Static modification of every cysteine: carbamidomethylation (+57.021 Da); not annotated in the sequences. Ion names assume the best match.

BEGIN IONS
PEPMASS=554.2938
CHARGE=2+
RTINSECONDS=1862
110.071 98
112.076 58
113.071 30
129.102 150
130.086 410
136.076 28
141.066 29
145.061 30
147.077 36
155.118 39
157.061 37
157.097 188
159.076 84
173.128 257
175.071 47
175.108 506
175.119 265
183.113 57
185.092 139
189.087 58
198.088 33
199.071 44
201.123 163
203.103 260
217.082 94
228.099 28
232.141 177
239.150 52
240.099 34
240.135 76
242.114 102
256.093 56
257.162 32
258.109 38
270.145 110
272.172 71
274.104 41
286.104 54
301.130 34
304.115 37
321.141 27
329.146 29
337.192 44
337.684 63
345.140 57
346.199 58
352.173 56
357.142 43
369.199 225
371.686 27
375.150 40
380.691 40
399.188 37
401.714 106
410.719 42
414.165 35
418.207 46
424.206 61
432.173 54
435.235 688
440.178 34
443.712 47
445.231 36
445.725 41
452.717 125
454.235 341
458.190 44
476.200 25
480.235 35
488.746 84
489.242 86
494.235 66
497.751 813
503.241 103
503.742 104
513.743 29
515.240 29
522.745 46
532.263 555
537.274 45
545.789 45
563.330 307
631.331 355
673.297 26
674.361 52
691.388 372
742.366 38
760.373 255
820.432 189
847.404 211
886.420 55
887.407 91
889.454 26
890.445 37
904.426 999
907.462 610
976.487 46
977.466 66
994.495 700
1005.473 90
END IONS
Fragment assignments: 175.119 (y1), 435.235 (y3), 563.330 (y4), 691.388 (y5), 346.199 (y5++), 820.432 (y6), 410.719 (y6++), 907.462 (y7), 454.235 (y7++), 994.495 (y8), 497.751 (y8++), 201.123 (b2), 418.207 (y3-NH3), 674.361 (y5-NH3), 337.684 (y5-NH3++), 401.714 (y6-H2O++), 889.454 (y7-H2O), 445.231 (y7-H2O++), 445.725 (y7-NH3++), 976.487 (y8-H2O), 977.466 (y8-NH3), 488.746 (y8-H2O++), 489.242 (y8-NH3++), 183.113 (b2-H2O), 270.145 (b3-H2O), 399.188 (b4-H2O), 173.128 (a2), 147.077 (internal SS-CO), 157.061 (internal SS-H2O), 175.071 (internal SS), 189.087 (internal SE-CO), 199.071 (internal SE-H2O), 217.082 (internal SE), 240.099 (internal EQ-H2O), 257.162 (internal QK), 258.109 (internal EQ), 286.104 (internal SSE-H2O), 304.115 (internal SSE), 345.140 (internal SEQ), 432.173 (internal SSEQ), 136.076 (imm. Y)
Best candidate: ISSEQKPYR (confident, 99%)
Modifications: none
Calculated monoisotopic mass: 1106.5720 Da
Error: +0.9 ppm
Bond coverage: 7 of 8
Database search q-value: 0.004

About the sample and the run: Enzyme used for proteolysis: trypsin. The measurements used Orbitrap Exploris 480 as the mass spectrometer and HCD for fragmentation.